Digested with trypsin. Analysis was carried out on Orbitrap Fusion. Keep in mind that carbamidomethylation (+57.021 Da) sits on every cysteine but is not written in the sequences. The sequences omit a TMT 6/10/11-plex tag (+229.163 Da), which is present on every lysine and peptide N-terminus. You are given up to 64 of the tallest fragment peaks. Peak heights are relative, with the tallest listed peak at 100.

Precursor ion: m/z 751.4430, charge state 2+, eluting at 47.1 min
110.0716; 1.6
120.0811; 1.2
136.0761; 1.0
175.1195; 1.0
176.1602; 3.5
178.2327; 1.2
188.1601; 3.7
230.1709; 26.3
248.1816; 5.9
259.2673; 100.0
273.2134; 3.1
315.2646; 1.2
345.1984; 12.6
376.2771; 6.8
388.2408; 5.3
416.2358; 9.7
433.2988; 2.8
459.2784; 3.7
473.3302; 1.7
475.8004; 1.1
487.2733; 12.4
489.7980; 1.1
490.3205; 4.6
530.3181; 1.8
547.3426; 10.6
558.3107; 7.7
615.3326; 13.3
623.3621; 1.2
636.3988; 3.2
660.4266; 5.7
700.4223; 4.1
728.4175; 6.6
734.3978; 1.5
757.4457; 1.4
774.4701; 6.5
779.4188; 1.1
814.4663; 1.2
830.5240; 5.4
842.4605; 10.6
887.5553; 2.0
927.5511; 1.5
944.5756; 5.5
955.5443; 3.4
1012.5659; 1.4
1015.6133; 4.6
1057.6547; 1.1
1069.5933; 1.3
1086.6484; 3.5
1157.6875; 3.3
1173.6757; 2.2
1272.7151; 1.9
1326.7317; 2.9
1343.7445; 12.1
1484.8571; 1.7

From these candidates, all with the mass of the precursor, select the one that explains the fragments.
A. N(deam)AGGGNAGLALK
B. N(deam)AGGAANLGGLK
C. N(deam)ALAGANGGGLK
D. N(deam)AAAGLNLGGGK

D.

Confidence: very high, 99%
Assignments:
230.1709	tag ion
345.1984	b(1)
376.2771	y(1)
388.2408	a(2)
416.2358	b(2)
433.2988	y(2)
459.2784	a(3)
487.2733	b(3)
490.3205	y(3)
530.3181	y(4)-17
547.3426	y(4)
558.3107	b(4)
615.3326	b(5)
660.4266	y(5)
700.4223	a(6)
728.4175	b(6)
757.4457	y(6)-17
774.4701	y(6)
814.4663	a(7)
842.4605	b(7)
887.5553	y(7)
927.5511	y(8)-17
944.5756	y(8)
955.5443	b(8)
1012.5659	b(9)
1015.6133	y(9)
1069.5933	b(10)
1086.6484	y(10)
1157.6875	y(11)